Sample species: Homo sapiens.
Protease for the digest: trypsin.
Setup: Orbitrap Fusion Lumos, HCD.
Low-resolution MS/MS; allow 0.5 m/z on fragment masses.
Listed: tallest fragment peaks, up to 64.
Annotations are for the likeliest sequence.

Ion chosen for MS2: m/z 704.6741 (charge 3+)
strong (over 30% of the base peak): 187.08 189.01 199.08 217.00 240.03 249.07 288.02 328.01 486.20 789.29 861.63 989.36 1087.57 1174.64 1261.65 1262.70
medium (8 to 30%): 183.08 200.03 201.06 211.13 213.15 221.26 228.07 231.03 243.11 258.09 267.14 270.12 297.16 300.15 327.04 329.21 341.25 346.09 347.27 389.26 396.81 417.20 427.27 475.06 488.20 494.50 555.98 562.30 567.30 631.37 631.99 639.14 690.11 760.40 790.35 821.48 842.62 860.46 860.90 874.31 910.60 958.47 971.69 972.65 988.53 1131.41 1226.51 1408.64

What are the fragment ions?
562.30 → y5
789.29 → y7 +NL
860.46 → y8 +A
988.53 → y9 +Q
1087.57 → y10 +V
1174.64 → y11 +S
1261.65 → y12 +S
631.37 → y12^2
1408.64 → y13 +F
217.00 → b2 +DT
346.09 → b3 +E
417.20 → b4 +A
258.09 → y2-H2O
199.08 → b2-H2O
328.01 → b3-H2O
189.01 → a2
790.35 → y7 M+1

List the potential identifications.
DTEAGETFSSVQANLSKAEK 99%